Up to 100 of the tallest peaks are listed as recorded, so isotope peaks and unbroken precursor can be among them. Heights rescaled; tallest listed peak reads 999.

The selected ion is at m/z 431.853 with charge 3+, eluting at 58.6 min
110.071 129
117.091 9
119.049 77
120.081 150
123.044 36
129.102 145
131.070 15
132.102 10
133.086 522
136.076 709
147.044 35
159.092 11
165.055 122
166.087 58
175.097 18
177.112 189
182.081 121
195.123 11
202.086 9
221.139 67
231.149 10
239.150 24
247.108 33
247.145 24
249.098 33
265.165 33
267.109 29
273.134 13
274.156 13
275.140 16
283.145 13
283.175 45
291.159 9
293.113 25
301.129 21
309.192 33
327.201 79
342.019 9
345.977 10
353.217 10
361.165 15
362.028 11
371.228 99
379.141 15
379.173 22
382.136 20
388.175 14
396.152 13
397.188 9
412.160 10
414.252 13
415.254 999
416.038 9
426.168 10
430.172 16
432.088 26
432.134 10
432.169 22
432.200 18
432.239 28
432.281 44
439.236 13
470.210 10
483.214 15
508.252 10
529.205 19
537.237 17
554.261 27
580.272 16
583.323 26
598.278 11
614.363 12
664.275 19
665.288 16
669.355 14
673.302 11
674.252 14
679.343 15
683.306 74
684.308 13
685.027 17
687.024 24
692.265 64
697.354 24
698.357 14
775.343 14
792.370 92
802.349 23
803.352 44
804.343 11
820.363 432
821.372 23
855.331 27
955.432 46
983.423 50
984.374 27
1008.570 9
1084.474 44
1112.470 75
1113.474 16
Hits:
* KYFDEHYEY (very high)
Mods: none; Monoisotopic mass: 1292.5350 Da; Bonds covered: 6 of 8; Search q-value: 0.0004; Protein match: Cyclin-dependent kinases regulatory subunit 2 (CKS2, P33552); Organism: Homo sapiens; Precursor neutral mass: 1292.537 Da; Stretches of unproven order: K1-F3
Interpreted peaks: y1 +Y = 182.081 | b3 +KYF = 439.236 | b4 +D = 554.261 | b5 +E = 683.306 | b6 +H = 820.363 | b7 +Y = 983.423 | b8 +E = 1112.470 | y2-H2O = 293.113 | y7-H2O = 984.374 | b2-H2O = 274.156 | b2-NH3 = 275.140 | b4-NH3 = 537.237 | b5-H2O = 665.288 | b6-H2O = 802.349 | b7-H2O++ = 483.214 | a6 = 792.370 | a7 = 955.432 | a8 = 1084.474 | internal DEH = 382.136 | internal EHY-H2O = 412.160 | internal YFD = 426.168 | internal EHY = 430.172 | internal FDEH = 529.205 | immonium H = 110.071 | immonium F = 120.081 | immonium Y = 136.076 | b5 isotope = 684.308 | b6 isotope = 821.372 | b8 isotope = 1113.474

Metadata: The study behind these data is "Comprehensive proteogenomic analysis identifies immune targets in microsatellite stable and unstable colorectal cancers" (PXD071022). The sample under study is from Homo sapiens. Take into account that no protease digestion was applied to these peptides. The instrument was Orbitrap Ascend.